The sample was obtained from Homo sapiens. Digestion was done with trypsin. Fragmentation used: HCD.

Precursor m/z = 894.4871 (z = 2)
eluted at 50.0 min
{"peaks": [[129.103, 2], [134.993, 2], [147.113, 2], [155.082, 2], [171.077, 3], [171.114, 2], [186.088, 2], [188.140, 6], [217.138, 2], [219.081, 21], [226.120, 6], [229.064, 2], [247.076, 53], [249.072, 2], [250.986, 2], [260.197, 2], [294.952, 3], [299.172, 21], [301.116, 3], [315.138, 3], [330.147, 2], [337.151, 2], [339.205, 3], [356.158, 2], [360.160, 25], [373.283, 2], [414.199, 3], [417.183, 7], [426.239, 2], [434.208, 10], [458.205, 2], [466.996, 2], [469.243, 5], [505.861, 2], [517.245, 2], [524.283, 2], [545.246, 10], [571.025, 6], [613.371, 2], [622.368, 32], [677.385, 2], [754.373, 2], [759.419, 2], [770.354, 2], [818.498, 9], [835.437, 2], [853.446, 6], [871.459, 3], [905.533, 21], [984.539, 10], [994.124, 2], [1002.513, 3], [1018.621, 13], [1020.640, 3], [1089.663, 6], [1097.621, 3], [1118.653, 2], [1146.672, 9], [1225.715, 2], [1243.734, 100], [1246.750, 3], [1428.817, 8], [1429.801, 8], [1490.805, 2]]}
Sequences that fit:
1. DMIGQPGALSGTTSVLIK (99%)
Molecular formula: C77H134N20O26S
Theoretical neutral mass: 1786.9499 Da
Mass error: +5.5 ppm
Intensity explained: 77%
Protein: Cadherin-19 (CDH19, Q9H159)
Order not shown by the fragments: D1-M2, G11-V15
Fragment annotation:
- 129.103: y1-H2O
- 147.113: y1
- 155.082: PG internal
- 171.114: IG internal
- 186.088: GQ internal
- 219.081: a2
- 226.120: QP internal
- 229.064: b2-H2O
- 247.076: b2
- 260.197: y2
- 299.172: IGQ internal
- 339.205: PGAL internal
- 360.160: b3
- 373.283: y3
- 417.183: b4
- 426.239: PGALS internal
- 517.245: a5
- 545.246: b5
- 613.371: y13-H2O^2
- 622.368: y13^2
- 677.385: y14-H2O^2
- 770.354: b8
- 818.498: y8
- 905.533: y9
- 1018.621: y10
- 1089.663: y11
- 1146.672: y12
- 1225.715: y13-H2O
- 1243.734: y13
- 1428.817: y15